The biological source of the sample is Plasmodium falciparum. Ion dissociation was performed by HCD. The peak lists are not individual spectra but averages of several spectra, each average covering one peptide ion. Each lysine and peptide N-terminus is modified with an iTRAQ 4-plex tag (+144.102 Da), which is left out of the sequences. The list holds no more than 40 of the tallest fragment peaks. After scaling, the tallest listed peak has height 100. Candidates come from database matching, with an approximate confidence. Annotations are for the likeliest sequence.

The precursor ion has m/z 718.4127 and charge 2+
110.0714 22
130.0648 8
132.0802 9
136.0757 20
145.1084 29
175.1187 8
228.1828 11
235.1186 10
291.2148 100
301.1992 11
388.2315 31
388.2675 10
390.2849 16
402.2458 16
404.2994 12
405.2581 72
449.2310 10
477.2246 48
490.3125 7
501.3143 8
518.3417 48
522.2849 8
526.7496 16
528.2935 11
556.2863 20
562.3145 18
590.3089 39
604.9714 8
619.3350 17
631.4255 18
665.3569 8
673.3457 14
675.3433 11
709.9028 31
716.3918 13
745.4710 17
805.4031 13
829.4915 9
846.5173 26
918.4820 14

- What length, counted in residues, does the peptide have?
  A total of 10 residues.

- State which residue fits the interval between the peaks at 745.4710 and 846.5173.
  Gap: 101.0463 | Match: threonine (T) | Residue mass: 101.0477

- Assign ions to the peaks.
  291.2148 y1+, 405.2581 y2+, 518.3417 y3+, 631.4255 y4+, 745.4710 y5+, 846.5173 y6+, 477.2246 b3+, 590.3089 b4+, 805.4031 b6+, 918.4820 b7+, 388.2315 y2-NH3+, 501.3143 y3-NH3+, 829.4915 y6-NH3+, 673.3457 b5-H2O+, 449.2310 a3+, 562.3145 a4+, 709.9028 parent-NH3++, 145.1084 tag ion

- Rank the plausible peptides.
  MSNLTNLINK
Match confidence: 0.99
Close rivals: none found

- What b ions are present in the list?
  b3, b4, b6 and b7.